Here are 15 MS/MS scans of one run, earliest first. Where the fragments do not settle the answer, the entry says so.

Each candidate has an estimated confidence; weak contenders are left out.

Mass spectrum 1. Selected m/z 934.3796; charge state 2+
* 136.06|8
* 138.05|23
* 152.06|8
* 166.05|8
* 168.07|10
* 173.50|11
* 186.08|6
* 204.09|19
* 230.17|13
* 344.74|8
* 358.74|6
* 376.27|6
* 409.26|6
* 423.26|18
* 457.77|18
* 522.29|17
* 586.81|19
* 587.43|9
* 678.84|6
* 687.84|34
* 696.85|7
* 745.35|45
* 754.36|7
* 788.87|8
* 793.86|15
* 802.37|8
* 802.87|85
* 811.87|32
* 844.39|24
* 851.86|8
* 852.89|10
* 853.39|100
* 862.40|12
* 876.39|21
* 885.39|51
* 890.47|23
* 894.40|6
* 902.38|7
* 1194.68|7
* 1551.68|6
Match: (tmt)-K(tmt)EES(ph)EESDDDM(ox)
ID confidence: 0.99
Runners-up: nothing close
Calculated monoisotopic mass: 1866.7484 Da
Cleavages seen: 2 of 10
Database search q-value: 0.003
Stretches of unproven order: E2-D10
Peak labels: 166.05 = y1; 230.17 = tag ion; 522.29 = b5-H3PO4²⁺; 586.81 = b6-H3PO4²⁺; 587.43 = b1; 687.84 = b8-H3PO4²⁺; 745.35 = b9-H3PO4²⁺; 802.87 = b10-H3PO4²⁺; 851.86 = b10²⁺; 885.39 = precursor-H3PO4²⁺; 902.38 = precursor-CH4SO²⁺

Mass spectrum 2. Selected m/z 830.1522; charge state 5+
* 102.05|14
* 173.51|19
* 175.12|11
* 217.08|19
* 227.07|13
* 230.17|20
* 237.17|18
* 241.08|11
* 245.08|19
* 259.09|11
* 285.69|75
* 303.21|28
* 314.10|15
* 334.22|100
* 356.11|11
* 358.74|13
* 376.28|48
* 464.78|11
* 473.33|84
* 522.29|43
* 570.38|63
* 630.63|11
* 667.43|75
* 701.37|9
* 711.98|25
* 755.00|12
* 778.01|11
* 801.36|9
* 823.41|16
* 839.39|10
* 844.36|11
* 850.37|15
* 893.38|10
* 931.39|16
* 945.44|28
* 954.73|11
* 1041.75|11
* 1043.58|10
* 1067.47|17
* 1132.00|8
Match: (tmt)-K(tmt)EPDDSRDEDEDEDESS(ph)EEDSEDEEPPPK(tmt) at M+1
ID confidence: 0.35
Runners-up: (tmt)-K(tmt)EPDDSRDEDEDEDES(ph)SEEDSEDEEPPPK(tmt) at M+1 0.30; (tmt)-K(tmt)EPDDSRDEDEDEDESSEEDS(ph)EDEEPPPK(tmt) at M+1 0.30
Species: Homo sapiens
Peak labels (first sequence): 102.05 = imm. E; 217.08 = internal ES; 227.07 = internal DE-H2O; 230.17 = tag ion; 237.17 = y2²⁺; 241.08 = internal EE-H2O; 245.08 = internal DE; 259.09 = internal EE; 285.69 = y3²⁺; 334.22 = y4²⁺; 358.74 = b2²⁺; 376.28 = y1; 464.78 = b4²⁺; 473.33 = y2; 522.29 = b5²⁺; 570.38 = y3; 630.63 = b12³⁺; 667.43 = y4; 701.37 = b8²⁺; 711.98 = b14³⁺; 755.00 = b15³⁺; 823.41 = b10²⁺; 945.44 = b12²⁺; 1043.58 = b5; 1067.47 = b14²⁺; 1132.00 = b15²⁺

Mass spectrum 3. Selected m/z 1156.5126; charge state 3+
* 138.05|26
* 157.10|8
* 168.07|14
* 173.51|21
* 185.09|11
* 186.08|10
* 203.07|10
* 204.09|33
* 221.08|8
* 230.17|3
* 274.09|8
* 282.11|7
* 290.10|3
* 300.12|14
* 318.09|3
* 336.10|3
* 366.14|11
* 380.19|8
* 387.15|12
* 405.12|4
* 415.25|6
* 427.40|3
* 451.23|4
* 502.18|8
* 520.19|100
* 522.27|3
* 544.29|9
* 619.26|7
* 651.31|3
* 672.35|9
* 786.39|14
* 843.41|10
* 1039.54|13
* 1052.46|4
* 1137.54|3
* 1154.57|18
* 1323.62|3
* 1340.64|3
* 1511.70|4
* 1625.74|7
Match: (tmt)-NAEQNGPVDGQGDNPGPQAAEQGTDTAVPSDSD
ID confidence: 0.90
Runners-up: nothing close
Calculated monoisotopic mass: 3466.5196 Da
Cleavages seen: 13 of 32
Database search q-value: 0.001
Species: Homo sapiens
Stretches of unproven order: N1-A2, P7-V8, G10-D13, P15-A27, P29-S30, S32-D33
Peak labels: 157.10 = internal PS-CO; 185.09 = internal PS; 203.07 = y2-H2O; 221.08 = y2; 230.17 = tag ion; 282.11 = internal PSD-H2O; 290.10 = internal SDS; 300.12 = internal PSD; 318.09 = y3-H2O; 336.10 = y3; 380.19 = internal PGPQ; 387.15 = internal PSDS; 405.12 = y4-H2O; 415.25 = b2; 451.23 = internal PGPQA; 502.18 = y5-H2O; 520.19 = y5; 522.27 = internal PGPQAA; 544.29 = b3; 619.26 = y6; 672.35 = b4; 786.39 = b5; 843.41 = b6; 1039.54 = b8; 1137.54 = b9-NH3; 1154.57 = b9; 1511.70 = b13; 1625.74 = b14

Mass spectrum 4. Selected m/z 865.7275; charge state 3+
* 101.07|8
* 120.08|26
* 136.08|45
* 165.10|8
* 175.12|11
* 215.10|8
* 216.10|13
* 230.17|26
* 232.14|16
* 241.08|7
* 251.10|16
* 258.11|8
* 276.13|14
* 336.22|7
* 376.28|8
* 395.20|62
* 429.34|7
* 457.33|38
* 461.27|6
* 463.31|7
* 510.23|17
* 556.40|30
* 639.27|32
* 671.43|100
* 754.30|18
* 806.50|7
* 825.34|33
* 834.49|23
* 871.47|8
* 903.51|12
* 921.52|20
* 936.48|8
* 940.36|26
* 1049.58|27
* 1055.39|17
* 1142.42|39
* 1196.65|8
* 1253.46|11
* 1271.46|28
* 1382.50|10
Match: K(tmt)VVDYSQFQESDDADEDYGR
ID confidence: 0.99
Runners-up: nothing close
Calculated monoisotopic mass: 2594.1612 Da
Cleavages seen: 18 of 19
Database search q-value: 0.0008
Species: Homo sapiens
Stretches of unproven order: K1-V2
Peak labels: 101.07 = imm. Q; 120.08 = imm. F; 136.08 = imm. Y; 175.12 = y1; 215.10 = internal VD; 216.10 = internal SQ; 230.17 = tag ion; 232.14 = y2; 251.10 = internal YS; 258.11 = internal QE; 276.13 = internal QF; 336.22 = b4²⁺; 395.20 = y3; 429.34 = a2; 457.33 = b2; 461.27 = b6²⁺; 510.23 = y4; 556.40 = b3; 639.27 = y5; 671.43 = b4; 754.30 = y6; 806.50 = a5; 825.34 = y7; 834.49 = b5; 903.51 = b6-H2O; 921.52 = b6; 940.36 = y8; 1049.58 = b7; 1055.39 = y9; 1142.42 = y10; 1196.65 = b8; 1253.46 = y11-H2O; 1271.46 = y11; 1382.50 = y12-NH3

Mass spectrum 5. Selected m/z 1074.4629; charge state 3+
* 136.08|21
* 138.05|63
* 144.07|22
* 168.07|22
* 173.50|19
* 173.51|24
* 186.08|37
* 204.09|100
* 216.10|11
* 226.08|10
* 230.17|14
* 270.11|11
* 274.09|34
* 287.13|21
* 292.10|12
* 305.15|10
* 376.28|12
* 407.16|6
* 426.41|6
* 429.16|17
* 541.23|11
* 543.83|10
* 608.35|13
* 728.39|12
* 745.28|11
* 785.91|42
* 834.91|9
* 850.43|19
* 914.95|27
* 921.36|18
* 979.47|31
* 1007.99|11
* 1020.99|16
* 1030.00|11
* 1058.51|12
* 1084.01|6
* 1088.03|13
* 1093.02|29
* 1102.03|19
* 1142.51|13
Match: (tmt)-EK(tmt)LQEEGGGS(ph)DEEETGSPSEDGMQSA
ID confidence: 0.90
Runners-up: nothing close
Calculated monoisotopic mass: 3220.3645 Da
Cleavages seen: 5 of 25
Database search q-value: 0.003
Species: Homo sapiens
Stretches of unproven order: E1-E5, G7-D11, E12-S17, P18-M23, Q24-A26
Peak labels: 230.17 = tag ion; 287.13 = y3-H2O; 305.15 = y3; 429.16 = internal PSED; 543.83 = b5²⁺; 608.35 = b6²⁺; 728.39 = b10-H3PO4²⁺; 785.91 = b11-H3PO4²⁺; 834.91 = b11²⁺; 850.43 = b12-H3PO4²⁺; 914.95 = b13-H3PO4²⁺; 921.36 = y9; 979.47 = b14-H3PO4²⁺; 1030.00 = b15-H3PO4²⁺; 1058.51 = b16-H3PO4²⁺; 1102.03 = b17-H3PO4²⁺; 1142.51 = b17-NH3²⁺

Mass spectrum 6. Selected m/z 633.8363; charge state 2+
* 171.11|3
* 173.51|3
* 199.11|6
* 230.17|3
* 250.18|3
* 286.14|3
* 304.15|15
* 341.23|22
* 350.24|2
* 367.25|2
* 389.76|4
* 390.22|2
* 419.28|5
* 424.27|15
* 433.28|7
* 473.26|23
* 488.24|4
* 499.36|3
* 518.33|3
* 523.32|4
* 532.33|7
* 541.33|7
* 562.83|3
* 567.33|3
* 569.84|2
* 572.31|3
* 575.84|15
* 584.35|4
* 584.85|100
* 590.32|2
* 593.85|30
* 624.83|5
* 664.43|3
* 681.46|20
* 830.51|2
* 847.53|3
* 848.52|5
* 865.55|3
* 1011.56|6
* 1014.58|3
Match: (tmt)-LRLS(ph)PSPTS
ID confidence: 0.99
Runners-up: nothing close
Calculated monoisotopic mass: 1265.6584 Da
Cleavages seen: 3 of 8
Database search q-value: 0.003
Species: Homo sapiens
Stretches of unproven order: L1-R2, L3-S4, P5-S6, P7-S9
Peak labels: 171.11 = internal PT-CO; 199.11 = internal PT; 230.17 = tag ion; 286.14 = y3-H2O; 304.15 = y3; 341.23 = b4-H3PO4²⁺; 389.76 = b5-H3PO4²⁺; 390.22 = b4²⁺; 433.28 = b6-H3PO4²⁺; 473.26 = b6-H2O²⁺; 488.24 = y5; 499.36 = b2; 532.33 = b8-H3PO4²⁺; 572.31 = b8-H2O²⁺; 584.85 = precursor-H3PO4²⁺; 624.83 = precursor-H2O²⁺; 681.46 = b4-H3PO4; 865.55 = b6-H3PO4

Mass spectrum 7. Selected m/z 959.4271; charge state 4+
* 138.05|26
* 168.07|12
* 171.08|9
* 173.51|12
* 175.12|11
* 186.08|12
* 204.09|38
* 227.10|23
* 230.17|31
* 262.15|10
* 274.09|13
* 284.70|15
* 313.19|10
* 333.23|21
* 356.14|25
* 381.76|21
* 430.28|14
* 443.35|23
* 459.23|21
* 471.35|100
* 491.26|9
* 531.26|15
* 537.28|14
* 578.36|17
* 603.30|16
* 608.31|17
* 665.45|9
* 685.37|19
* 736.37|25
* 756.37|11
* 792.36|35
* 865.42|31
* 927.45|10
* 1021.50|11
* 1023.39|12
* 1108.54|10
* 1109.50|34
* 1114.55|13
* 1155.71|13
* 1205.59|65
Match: (tmt)-MHPEPSEPATGGAAELDC(cam)AQ(deam)EPGVEESAGDHGSAGR at M+1
ID confidence: 0.25
Runners-up: (tmt)-GWRVM(ox)EQEEPTWRSDSVDTEDSGYGGEAEER at M+2 0.20; (tmt)-MHPEPSEPATGGAAELDC(cam)AQEPGVEESAGDHGSAGR at M+2 0.10
Peak labels (first sequence): 175.12 = y1; 230.17 = tag ion; 603.30 = b9²⁺; 1205.59 = b9

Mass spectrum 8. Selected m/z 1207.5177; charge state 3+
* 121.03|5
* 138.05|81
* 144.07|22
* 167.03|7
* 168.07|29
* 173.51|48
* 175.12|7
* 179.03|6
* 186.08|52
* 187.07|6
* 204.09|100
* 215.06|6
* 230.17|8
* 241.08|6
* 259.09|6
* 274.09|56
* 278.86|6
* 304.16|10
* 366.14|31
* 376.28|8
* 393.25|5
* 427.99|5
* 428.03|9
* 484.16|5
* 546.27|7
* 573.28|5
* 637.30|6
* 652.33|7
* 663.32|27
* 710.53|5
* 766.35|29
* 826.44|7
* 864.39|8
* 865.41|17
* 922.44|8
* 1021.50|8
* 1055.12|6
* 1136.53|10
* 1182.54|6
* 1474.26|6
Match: (tmt)-GGSDGYGSGRGFGDGYN(deam)GYGGGPGGGNFGGSPGYGGGR at M+2
ID confidence: 0.55
Runners-up: nothing close
Peak labels: 175.12 = y1; 230.17 = tag ion; 546.27 = b4; 663.32 = y7; 766.35 = b6; 864.39 = y10; 1182.54 = y13

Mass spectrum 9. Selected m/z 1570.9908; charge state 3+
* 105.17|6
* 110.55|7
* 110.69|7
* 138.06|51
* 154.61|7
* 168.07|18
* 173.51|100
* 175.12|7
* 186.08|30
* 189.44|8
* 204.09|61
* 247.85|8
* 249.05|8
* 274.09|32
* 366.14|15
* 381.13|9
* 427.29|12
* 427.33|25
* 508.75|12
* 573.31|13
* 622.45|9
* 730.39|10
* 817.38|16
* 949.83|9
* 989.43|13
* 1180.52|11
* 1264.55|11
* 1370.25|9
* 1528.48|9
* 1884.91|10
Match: (tmt)-LDDEDGDFQPQEDEEEDDEETIEVEEQQEGNDAEAQRR at M+1
ID confidence: 0.45
Runners-up: (tmt)-LDDEDGDFQPQ(deam)EDEEEDDEETIEVEEQQEGNDAEAQRR 0.05
Peak labels (first sequence): 175.12 = y1; 508.75 = y9²⁺; 573.31 = b3; 730.39 = y6; 817.38 = b5; 989.43 = b7; 1180.52 = y20²⁺; 1264.55 = b9

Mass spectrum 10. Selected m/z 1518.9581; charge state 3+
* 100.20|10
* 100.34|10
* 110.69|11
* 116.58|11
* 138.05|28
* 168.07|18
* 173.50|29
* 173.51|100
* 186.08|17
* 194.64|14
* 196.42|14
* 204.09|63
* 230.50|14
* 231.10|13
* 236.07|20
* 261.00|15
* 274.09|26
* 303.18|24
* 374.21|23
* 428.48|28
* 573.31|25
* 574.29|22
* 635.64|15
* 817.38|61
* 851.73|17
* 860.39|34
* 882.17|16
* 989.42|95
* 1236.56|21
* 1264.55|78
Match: (tmt)-LDDEDGDFQPQEDEEEDDEETIEVEEQQEGNDAEAQR at M+1
ID confidence: 0.35
Runners-up: (tmt)-LDDEDGDFQPQEDEEEDDEETIEVEEQQEGN(deam)DAEAQR 0.20
Peak labels (first sequence): 231.10 = internal ET; 303.18 = y2; 374.21 = y3; 573.31 = b3; 574.29 = y5; 817.38 = b5; 860.39 = y8; 989.42 = b7; 1236.56 = a9; 1264.55 = b9

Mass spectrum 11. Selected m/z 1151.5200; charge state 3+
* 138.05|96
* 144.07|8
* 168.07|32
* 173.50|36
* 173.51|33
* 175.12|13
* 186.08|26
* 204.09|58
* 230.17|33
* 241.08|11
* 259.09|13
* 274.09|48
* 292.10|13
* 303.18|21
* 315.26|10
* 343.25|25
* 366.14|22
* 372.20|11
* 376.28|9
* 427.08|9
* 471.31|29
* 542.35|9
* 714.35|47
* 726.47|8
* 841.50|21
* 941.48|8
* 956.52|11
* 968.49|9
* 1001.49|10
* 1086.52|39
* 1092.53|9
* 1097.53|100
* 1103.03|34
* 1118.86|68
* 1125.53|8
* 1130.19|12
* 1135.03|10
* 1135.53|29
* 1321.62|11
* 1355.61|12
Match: (tmt)-LQAALDDEEAGGRPAM(ox)EPGN(deam)GSLDLGGDS(ph)AGR
ID confidence: 0.90
Runners-up: nothing close
Calculated monoisotopic mass: 3451.5402 Da
Cleavages seen: 9 of 31
Species: Homo sapiens
Stretches of unproven order: A4-L5, E8-N20, G21-S29, A30-G31
Peak labels: 175.12 = y1; 230.17 = tag ion; 303.18 = y3; 315.26 = a1; 343.25 = b1; 372.20 = y4-H3PO4; 471.31 = b2; 542.35 = b3; 714.35 = y8-H3PO4; 726.47 = b5; 841.50 = b6; 956.52 = b7; 1086.52 = y12-H3PO4; 1118.86 = precursor-H3PO4³⁺; 1130.19 = precursor-CH4SO³⁺; 1135.03 = b20²⁺; 1355.61 = y15-H3PO4

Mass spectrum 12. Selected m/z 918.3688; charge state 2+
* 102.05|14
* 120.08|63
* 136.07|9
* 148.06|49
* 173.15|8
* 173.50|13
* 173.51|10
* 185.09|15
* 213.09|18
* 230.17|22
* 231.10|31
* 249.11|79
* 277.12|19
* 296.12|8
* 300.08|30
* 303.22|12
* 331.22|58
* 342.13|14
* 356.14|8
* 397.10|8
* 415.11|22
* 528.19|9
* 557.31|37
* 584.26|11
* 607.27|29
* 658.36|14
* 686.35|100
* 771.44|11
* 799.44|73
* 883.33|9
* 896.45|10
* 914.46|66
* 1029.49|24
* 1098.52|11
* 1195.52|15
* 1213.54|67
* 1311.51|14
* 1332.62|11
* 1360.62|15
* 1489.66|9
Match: (tmt)-TPEELDDS(ph)DFETE
ID confidence: 0.99
Runners-up: nothing close
Calculated monoisotopic mass: 1834.7237 Da
Cleavages seen: 9 of 12
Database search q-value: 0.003
Species: Homo sapiens
Stretches of unproven order: P2-E3, S8-D9, F10-E11
Peak labels: 102.05 = imm. E; 120.08 = imm. F; 148.06 = y1; 230.17 = tag ion; 231.10 = y2-H2O; 249.11 = y2; 277.12 = internal FE; 303.22 = a1; 331.22 = b1; 356.14 = internal PEE; 557.31 = b3; 658.36 = a4; 686.35 = b4; 771.44 = a5; 799.44 = b5; 896.45 = b6-H2O; 914.46 = b6; 1029.49 = b7; 1098.52 = b8-H3PO4; 1213.54 = b9-H3PO4; 1311.51 = b9; 1360.62 = b10-H3PO4; 1489.66 = b11-H3PO4

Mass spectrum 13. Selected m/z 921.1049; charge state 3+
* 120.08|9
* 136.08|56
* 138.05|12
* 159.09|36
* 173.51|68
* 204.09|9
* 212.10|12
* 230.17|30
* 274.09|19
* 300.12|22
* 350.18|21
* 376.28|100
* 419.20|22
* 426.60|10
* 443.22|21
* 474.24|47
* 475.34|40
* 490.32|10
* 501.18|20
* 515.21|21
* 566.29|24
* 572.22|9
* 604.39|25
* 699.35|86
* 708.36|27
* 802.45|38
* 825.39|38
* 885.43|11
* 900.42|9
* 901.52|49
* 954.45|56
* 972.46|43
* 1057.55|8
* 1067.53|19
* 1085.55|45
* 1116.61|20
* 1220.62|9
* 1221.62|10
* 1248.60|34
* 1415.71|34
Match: (tmt)-DEPQWSLYPSDSQVS(ph)EEVK(tmt)
ID confidence: 0.99
Runners-up: nothing close
Calculated monoisotopic mass: 2760.2937 Da
Cleavages seen: 10 of 18
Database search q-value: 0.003
Species: Homo sapiens
Stretches of unproven order: D1-E2, P3-Q4, P9-V14, S15-E16
Peak labels: 136.08 = imm. Y; 159.09 = imm. W; 230.17 = tag ion; 300.12 = internal PSD; 376.28 = y1; 474.24 = b2; 475.34 = y2; 515.21 = internal PSDSQ; 604.39 = y3; 699.35 = b4; 708.36 = y11-H3PO4²⁺; 802.45 = y5-H3PO4; 885.43 = b5; 900.42 = y5; 901.52 = y6-H3PO4; 954.45 = b6-H2O; 972.46 = b6; 1057.55 = a7; 1067.53 = b7-H2O; 1085.55 = b7; 1116.61 = y8-H3PO4; 1220.62 = a8; 1221.62 = a8 isotope; 1248.60 = b8; 1415.71 = y11-H3PO4

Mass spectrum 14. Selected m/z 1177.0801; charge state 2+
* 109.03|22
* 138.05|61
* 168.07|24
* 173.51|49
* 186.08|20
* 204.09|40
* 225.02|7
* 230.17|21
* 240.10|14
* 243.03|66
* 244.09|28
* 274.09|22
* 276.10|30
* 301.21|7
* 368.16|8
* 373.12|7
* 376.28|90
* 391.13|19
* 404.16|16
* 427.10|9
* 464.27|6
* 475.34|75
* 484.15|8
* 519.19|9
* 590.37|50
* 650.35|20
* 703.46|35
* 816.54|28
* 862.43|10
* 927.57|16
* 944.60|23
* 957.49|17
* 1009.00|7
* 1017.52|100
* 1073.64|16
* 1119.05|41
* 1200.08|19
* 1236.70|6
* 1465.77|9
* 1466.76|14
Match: DQM(ox)QQQLNDYEQLLDVK(tmt)
ID confidence: 0.99
Runners-up: nothing close
Calculated monoisotopic mass: 2352.1470 Da
Cleavages seen: 12 of 16
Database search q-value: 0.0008
Species: Homo sapiens
Stretches of unproven order: D1-Q2, Q5-L7, N8-D9
Peak labels: 230.17 = tag ion; 244.09 = b2; 373.12 = b3-H2O; 376.28 = y1; 391.13 = b3; 404.16 = internal QM(ox)Q; 475.34 = y2; 519.19 = b4; 590.37 = y3; 703.46 = y4; 816.54 = y5; 927.57 = y6-NH3; 944.60 = y6; 1073.64 = y7; 1236.70 = y8; 1465.77 = y10

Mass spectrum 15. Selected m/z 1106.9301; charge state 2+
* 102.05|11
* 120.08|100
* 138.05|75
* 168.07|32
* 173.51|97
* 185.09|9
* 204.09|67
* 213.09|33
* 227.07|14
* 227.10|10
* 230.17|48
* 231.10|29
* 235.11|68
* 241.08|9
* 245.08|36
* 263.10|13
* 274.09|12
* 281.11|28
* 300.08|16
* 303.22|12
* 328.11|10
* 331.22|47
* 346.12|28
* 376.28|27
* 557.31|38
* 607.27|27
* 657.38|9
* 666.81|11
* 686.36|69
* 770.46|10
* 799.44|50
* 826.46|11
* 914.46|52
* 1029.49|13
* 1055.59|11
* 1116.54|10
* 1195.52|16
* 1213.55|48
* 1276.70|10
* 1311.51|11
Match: (tmt)-TPEELDDS(ph)DFETEDFD
ID confidence: 0.99
Runners-up: nothing close
Calculated monoisotopic mass: 2211.8460 Da
Cleavages seen: 8 of 15
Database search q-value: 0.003
Species: Homo sapiens
Stretches of unproven order: P2-E3, S8-D9, F10-D14, F15-D16
Peak labels: 102.05 = imm. E; 120.08 = imm. F; 230.17 = tag ion; 263.10 = y2-H2O; 281.11 = y2; 303.22 = a1; 328.11 = internal TED-H2O; 331.22 = b1; 346.12 = internal TED; 557.31 = b3; 686.36 = b4; 799.44 = b5; 914.46 = b6; 1029.49 = b7; 1213.55 = b9-H3PO4; 1311.51 = b9

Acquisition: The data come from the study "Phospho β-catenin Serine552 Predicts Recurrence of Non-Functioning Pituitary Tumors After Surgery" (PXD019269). Sample from Homo sapiens. Phosphoproteomic comparison of non-functioning pituitary neuroendocrine tumours grouped as non-invasive/non-recurrent, invasive and recurrent, aiming to find phosphorylation markers of recurrence after surgery. Tumour lysates were pooled per subgroup, TMT 4-plex labelled, combined, fractionated into 12 fractions and each fraction run in duplicate. SDS lysis of frozen tumour tissue, pooling per subgroup, trypsin digestion, TMT 4-plex labelling, basic pH RP fractionation into 12 fractions, TiO2 phosphopeptide enrichment; nanoLC-MS/MS on Orbitrap Fusion/Velos, HCD, data-dependent. Sample details: material: pituitary tumour tissue; clinical group: non-functioning pituitary tumour; extract: TiO2 phosphopeptide enrichment; tmt channels: non-invasive/non-recurrent (126), invasive (127, 129), recurrent (130); fraction: bRPLC fraction 8. Protein digestion was performed with trypsin. The method of fragmentation was HCD.